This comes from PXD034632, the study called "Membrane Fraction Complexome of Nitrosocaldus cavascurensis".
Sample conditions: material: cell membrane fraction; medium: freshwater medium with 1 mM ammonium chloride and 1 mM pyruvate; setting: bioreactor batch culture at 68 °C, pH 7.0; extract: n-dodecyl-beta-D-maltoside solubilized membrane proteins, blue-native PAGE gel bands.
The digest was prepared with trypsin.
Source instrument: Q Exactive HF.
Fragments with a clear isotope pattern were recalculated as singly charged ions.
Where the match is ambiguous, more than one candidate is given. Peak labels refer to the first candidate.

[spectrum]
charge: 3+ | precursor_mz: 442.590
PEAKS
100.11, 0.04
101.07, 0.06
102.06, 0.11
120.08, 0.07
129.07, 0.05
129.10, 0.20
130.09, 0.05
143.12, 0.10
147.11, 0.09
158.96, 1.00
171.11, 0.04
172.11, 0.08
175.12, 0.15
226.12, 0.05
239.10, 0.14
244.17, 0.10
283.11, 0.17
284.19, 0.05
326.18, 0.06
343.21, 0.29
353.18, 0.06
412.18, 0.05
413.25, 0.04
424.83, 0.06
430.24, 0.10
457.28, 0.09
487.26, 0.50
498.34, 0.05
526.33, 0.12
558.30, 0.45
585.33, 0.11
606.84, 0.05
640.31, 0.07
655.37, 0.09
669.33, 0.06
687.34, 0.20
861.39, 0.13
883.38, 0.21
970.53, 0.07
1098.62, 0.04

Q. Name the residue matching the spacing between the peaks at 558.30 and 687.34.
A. The gap amounts to 129.04; the matching residue is glutamate (E) at residue mass 129.04.

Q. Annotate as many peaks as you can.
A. 175.12 (y1 +R); 343.21 (y3 +PA); 172.11 (y3++); 430.24 (y4 +S); 487.26 (y5 +G); 558.30 (y6 +A); 687.34 (y7 +E); 970.53 (y10 +GLL); 1098.62 (y11 +K); 606.84 (y12++ +N); 413.25 (b4); 526.33 (b5 +L); 326.18 (y3-NH3); 669.33 (y7-H2O); 498.34 (a5); 101.07 (int AG-CO); 129.07 (int AG); 143.12 (int GL-CO); 171.11 (int GL); 284.19 (int GLL); 102.06 (imm(E))

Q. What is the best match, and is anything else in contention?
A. INKGLLEAGSPAR, confident

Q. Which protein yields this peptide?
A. Uncharacterized protein (NCAV_1162, A0A2K5ARU7), residues 89 to 101.

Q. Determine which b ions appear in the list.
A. b4 and b5.

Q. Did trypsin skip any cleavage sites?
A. The count is 1, after K3.

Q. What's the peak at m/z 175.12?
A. Peak m/z 175.12 -> y1: the last residue (R), charge 1+.